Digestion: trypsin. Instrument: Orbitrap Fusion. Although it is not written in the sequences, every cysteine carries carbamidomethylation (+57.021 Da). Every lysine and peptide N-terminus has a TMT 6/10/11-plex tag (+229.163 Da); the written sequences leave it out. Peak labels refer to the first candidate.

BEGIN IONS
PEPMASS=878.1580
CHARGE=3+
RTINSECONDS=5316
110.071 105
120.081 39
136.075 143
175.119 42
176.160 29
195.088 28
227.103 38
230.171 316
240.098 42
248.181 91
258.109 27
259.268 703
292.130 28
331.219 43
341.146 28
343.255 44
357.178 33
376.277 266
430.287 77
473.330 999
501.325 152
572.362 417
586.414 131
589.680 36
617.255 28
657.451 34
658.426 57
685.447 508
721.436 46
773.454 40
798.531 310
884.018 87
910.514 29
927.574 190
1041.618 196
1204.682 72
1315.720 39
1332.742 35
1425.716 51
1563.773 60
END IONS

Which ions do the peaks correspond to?
376.28: y1 +K, 473.33: y2 +P, 586.41: y3 +I, 331.22: b1 +T, 430.29: b2 +V, 501.33: b3 +A, 572.36: b4 +A, 685.45: b5 +I, 798.53: b6 +L, 927.57: b7 +E, 1041.62: b8 +N, 1204.68: b9 +Y, 1332.74: b10 +Q, 1315.72: b10-17, 657.45: a5, 240.10: int. QE-18, 258.11: int. QE, 292.13: int. YQ, 357.18: int. LEN, 136.08: imm. Y, 230.17: intact tag

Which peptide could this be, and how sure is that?
TVAAILENYQQEDGSVVIPK, probability 0.99

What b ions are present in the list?
b1, b2, b3, b4, b5, b6, b7, b8, b9 and b10.

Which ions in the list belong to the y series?
y1, y2 and y3.